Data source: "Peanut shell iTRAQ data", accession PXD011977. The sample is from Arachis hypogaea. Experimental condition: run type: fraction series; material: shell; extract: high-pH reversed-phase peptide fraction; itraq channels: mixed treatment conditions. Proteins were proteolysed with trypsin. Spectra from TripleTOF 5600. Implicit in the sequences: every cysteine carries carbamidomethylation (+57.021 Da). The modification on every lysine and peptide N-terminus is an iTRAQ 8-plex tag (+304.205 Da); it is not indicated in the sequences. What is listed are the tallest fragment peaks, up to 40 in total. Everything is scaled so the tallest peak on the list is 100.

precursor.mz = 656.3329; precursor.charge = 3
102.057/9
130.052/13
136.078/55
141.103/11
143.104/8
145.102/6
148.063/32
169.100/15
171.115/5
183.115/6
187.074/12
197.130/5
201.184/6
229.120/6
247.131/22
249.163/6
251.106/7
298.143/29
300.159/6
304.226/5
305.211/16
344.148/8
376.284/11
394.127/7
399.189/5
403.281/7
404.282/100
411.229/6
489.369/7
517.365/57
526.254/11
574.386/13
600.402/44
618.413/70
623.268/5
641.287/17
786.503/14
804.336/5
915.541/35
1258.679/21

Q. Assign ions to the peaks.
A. y1 +E = 148.063, y2 +V = 247.131, b1 +V = 404.282, b2 +L = 517.365, b3 +T = 618.413, b5 +PA = 786.503, b6 +E = 915.541, b9 +IDD = 1258.679, y1-H2O = 130.052, y2-H2O = 229.120, b3-H2O = 600.402, a1 = 376.284, a2 = 489.369, internal LG = 171.115, internal DDY = 394.127, internal TPAE = 399.189, internal PAEID = 526.254, imm(Y) = 136.078, cleaved tag = 305.211

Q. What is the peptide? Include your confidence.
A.
#1 VLTPAEIDDYLGEVE, probability 0.99

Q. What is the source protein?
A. Proteasome alpha-type subunits domain-containing protein (Ahy_A07g036828, A0A445CH21), residues 301 to 315 (shared; other genes: 1).